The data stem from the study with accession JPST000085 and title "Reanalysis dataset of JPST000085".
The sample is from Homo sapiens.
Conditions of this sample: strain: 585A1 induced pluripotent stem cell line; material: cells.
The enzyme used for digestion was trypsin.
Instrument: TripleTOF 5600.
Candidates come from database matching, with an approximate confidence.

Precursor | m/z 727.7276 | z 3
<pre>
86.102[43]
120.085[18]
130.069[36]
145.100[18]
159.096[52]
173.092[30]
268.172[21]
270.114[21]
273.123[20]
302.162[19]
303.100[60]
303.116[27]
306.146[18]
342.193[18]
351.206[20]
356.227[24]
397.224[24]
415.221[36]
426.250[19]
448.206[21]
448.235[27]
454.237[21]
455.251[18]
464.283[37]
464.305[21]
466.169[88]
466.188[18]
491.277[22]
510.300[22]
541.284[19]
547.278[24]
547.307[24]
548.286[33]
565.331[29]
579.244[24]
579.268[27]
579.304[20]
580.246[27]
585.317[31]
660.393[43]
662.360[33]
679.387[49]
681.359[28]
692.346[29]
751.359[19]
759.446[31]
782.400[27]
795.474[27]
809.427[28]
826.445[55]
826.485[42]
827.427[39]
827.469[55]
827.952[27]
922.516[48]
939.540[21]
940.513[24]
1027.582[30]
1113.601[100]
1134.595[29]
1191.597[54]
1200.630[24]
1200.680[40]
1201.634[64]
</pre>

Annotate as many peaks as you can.
ion	m/z
y4	464.283
y5	565.331
y6	679.387
y7	826.445
y8	939.540
y10	1113.601
y11	1200.630
y15^2	827.427
b2	173.092
b4	415.221
b6	585.317
b8	795.474
y6-NH3	662.360
y7-NH3	809.427
y8-NH3	922.516
y10-H2O^2	548.286
b5-H2O	510.300
int(TGF)	306.146
int(PLW)	397.224

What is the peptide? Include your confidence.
{"TAIELGPLWSSSLFNTGFLK": "99%"}

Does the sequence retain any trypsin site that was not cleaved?
Zero missed sites.

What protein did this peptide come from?
tRNA (guanine(27)-N(2))-dimethyltransferase (TRMT1L, Q7Z2T5), residues 523 to 542.

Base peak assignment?
m/z 1113.601 = y10; the last 10 residues (SSLFNTGFLK), charge 1+.